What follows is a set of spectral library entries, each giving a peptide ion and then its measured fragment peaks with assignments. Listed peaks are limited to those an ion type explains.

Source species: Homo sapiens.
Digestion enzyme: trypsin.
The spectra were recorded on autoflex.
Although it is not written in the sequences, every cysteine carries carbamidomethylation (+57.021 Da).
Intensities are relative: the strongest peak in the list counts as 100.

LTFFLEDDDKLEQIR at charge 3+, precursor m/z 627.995
545.299	27	y4
630.803	21	y10^2
631.309	30	y10^2 isotope
658.382	30	y5
687.344	78	y11^2
751.871	8	y12-H2O^2
760.882	52	y12^2
834.413	100	y13^2
884.925	24	y14^2
1016.541	10	y8
Match confidence: 0.99

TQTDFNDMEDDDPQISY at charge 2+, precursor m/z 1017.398
510.253	21	y4
593.255	40	b5
607.308	100	y5
689.293	37	b6-H2O
707.299	40	b6
722.335	27	y6
822.328	69	b7
935.349	21	b8-H2O
936.350	34	b8-NH3
1064.404	18	b9-H2O
1082.425	28	b9
1427.499	43	b12
Match confidence: 0.99